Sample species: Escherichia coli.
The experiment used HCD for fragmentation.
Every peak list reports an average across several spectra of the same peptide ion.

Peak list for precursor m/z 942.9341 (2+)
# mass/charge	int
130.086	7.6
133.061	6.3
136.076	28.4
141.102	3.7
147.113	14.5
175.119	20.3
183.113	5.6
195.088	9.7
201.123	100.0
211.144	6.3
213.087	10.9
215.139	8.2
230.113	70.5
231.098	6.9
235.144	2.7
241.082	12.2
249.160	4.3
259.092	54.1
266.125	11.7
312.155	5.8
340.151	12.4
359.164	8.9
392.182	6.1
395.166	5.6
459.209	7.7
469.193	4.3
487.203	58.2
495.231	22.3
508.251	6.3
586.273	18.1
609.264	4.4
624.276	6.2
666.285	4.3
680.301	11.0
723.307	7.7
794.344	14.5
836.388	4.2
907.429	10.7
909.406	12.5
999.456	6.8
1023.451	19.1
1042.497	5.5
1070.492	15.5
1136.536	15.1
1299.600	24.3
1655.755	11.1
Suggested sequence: DIEEVYLNGDLEHGAPN
Confidence: 99%
Modified residues: none
Monoisotopic mass: 1883.8537 Da
Explained intensity: 75%
Bonds covered: 9 of 16
Identified fragments:
133.06,y1
136.08,immonium Y
195.09,internal-HG
201.12,a2
213.09,y2-NH3
230.11,y2
231.10,internal-EE-CO
241.08,internal-EE-H2O
259.09,internal-EE
266.13,internal-HGA
340.15,b3-H2O
392.18,internal-EVY
395.17,internal-EHGA
459.21,a4
469.19,b4-H2O
487.20,b4
495.23,y5
586.27,b5
624.28,y6
909.41,y9
1023.45,y10
1136.54,y11
1299.60,y12
1655.76,b15